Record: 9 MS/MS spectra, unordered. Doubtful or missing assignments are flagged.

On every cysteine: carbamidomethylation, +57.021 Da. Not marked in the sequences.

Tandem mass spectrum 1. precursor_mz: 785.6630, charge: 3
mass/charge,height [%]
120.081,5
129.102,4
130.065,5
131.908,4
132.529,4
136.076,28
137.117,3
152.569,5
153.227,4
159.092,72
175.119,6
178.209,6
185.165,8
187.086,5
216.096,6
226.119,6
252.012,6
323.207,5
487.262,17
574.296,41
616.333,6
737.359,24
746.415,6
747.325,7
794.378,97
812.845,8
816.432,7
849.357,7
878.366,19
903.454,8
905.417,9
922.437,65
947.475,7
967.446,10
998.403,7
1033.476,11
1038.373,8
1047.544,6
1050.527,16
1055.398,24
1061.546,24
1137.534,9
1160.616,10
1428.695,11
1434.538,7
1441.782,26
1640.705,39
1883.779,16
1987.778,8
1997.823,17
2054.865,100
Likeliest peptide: no peptide assigned

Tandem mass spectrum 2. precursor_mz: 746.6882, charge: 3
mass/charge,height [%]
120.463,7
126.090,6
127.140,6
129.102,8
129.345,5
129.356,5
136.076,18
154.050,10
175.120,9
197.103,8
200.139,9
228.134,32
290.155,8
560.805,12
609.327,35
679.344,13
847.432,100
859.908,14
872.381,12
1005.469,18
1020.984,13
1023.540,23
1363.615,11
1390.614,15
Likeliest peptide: LNYQPRDESASEPAEEVFR picked at isotope +1 [fairly high]
Fragment ions: 136.076: Imm-Y | 175.120: y1 | 200.139: a2 | 228.134: b2 | 679.344: y5 | 847.432: y7 | 859.908: y15^2 | 1005.469: y17^2 | 1390.614: b12

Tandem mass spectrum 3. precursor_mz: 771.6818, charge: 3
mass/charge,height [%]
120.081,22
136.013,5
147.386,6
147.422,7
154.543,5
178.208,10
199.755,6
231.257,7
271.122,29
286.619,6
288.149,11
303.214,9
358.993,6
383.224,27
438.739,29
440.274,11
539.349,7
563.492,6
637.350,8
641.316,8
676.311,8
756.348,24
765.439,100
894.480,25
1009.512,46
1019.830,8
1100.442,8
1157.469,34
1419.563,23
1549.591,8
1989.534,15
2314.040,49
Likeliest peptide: MRPQQN[+0.9840]GGDDGFDEPEVHRK [high]
Fragment ions: 120.081: Imm-F | 271.122: b2-NH3 | 288.149: b2 | 303.214: y2 | 383.224: y6^2 | 438.739: y7-H2O^2 | 440.274: y3 | 539.349: y4 | 641.316: b5 | 756.348: b6 | 765.439: y6 | 894.480: y7 | 1009.512: y8 | 1100.442: b10 | 1157.469: b11 | 1419.563: b13

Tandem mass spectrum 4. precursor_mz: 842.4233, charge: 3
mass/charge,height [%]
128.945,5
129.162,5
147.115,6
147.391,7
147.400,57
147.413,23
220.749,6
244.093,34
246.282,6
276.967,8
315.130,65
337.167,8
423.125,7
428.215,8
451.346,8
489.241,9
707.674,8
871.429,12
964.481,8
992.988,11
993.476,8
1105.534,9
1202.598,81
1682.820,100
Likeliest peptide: [+43.0058]-EAALLGPVTYHQPPHGPLDNAER [low]
Fragment ions: 244.093: b2 | 315.130: b3 | 428.215: b4 | 489.241: y4 | 871.429: y8 | 964.481: y17^2 | 992.988: y18^2 | 1105.534: y10 | 1202.598: y11

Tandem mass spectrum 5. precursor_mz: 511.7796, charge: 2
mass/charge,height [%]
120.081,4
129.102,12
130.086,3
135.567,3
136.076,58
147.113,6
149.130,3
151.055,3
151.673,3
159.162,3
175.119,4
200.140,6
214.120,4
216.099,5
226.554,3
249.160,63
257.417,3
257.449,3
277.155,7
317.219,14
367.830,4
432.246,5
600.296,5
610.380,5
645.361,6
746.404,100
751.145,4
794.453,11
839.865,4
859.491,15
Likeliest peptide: YITNVN[+0.9840]GIK [high]
Fragment ions: 129.102: y1-H2O | 130.086: y1-NH3 | 136.076: Imm-Y | 147.113: y1 | 214.120: internal NV | 216.099: internal TN | 249.160: a2 | 277.155: b2 | 317.219: y3 | 432.246: y4 | 645.361: y6 | 746.404: y7 | 859.491: y8

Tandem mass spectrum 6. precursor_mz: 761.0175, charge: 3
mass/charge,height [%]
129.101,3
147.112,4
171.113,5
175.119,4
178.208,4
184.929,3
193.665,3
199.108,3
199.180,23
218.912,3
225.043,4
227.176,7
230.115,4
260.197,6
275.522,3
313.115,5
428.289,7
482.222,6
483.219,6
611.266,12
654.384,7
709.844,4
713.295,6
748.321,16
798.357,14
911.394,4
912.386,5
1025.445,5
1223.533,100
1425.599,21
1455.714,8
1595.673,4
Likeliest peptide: ILDNTQGLSDPTNYHEFCR picked at isotope +1 [high]
Fragment ions: 171.113: internal GL | 175.119: y1 | 199.108: internal PT | 199.180: a2 | 227.176: b2 | 230.115: internal TQ | 482.222: y3 | 611.266: y4 | 713.295: y11^2 | 748.321: y5 | 798.357: y13^2 | 911.394: y6 | 1025.445: y7 | 1223.533: y9 | 1425.599: y11 | 1595.673: y13

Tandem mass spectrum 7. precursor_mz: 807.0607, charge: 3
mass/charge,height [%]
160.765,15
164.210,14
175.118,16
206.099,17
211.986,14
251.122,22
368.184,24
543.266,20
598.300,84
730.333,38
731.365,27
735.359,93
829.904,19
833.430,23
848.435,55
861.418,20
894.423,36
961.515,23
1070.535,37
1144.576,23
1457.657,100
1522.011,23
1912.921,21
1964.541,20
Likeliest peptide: MFSERPLHSNEEIIHYYPR picked at isotope +1 [fairly high]
Fragment ions: 175.118: y1 | 251.122: a2 | 368.184: y5^2 | 543.266: b9^2 | 598.300: y4 | 730.333: b6-H2O | 735.359: y5 | 833.430: a7 | 848.435: y6 | 861.418: b7 | 961.515: y7 | 1070.535: y17^2 | 1457.657: b12

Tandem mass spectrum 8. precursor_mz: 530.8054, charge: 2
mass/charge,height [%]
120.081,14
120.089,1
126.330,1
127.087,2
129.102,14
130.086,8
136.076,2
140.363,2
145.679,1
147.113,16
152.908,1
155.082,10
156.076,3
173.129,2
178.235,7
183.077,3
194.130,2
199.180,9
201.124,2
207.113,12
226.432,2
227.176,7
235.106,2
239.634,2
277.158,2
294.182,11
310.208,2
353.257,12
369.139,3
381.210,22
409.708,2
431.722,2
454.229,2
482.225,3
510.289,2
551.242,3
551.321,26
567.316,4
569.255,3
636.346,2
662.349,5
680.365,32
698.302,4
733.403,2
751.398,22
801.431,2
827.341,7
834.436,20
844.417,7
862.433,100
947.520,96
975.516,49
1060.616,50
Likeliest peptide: LLT[-18.0106]AEGISFK [fairly high]
Fragment ions: 120.081: Imm-F | 127.087: internal T[-18.0106]A-CO | 129.102: y1-H2O | 130.086: y1-NH3 | 147.113: y1 | 155.082: internal T[-18.0106]A | 173.129: internal IS-CO | 199.180: a2 | 201.124: internal IS | 207.113: internal SF-CO | 227.176: b2 | 235.106: internal SF | 277.158: y2-NH3 | 294.182: y2 | 310.208: b3 | 381.210: y3 | 510.289: b5 | 551.321: y5 | 567.316: b6 | 662.349: y6-H2O | 680.365: y6 | 751.398: y7 | 834.436: y8 | 947.520: y9

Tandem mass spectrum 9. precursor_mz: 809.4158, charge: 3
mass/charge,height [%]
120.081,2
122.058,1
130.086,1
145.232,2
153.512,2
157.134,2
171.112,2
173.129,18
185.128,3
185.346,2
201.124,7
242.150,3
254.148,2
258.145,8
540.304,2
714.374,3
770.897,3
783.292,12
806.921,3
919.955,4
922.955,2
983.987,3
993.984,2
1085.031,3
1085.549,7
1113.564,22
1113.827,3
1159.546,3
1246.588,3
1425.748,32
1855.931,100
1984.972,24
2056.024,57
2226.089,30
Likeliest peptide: SIGLAEPFAN[+0.9840]SEVSGQPLAPERR [fairly high]
Fragment ions: 120.081: Imm-F | 157.134: internal LA-CO | 171.112: internal IG | 173.129: a2 | 185.128: internal LA | 201.124: b2 | 242.150: internal GLA | 258.145: b3 | 770.897: y14^2 | 919.955: y17-NH3^2 | 983.987: y18-H2O^2 | 1113.564: y21^2 | 1425.748: y13 | 1855.931: y17 | 1984.972: y18 | 2056.024: y19

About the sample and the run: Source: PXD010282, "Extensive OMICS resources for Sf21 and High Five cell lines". The study's record names Spodoptera frugiperda and Trichoplusia ni. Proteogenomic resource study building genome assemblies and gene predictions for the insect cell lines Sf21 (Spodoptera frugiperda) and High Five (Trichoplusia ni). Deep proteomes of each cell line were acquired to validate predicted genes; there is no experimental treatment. The protease here was trypsin. The software merged each recognised isotope cluster into one peak at charge 1.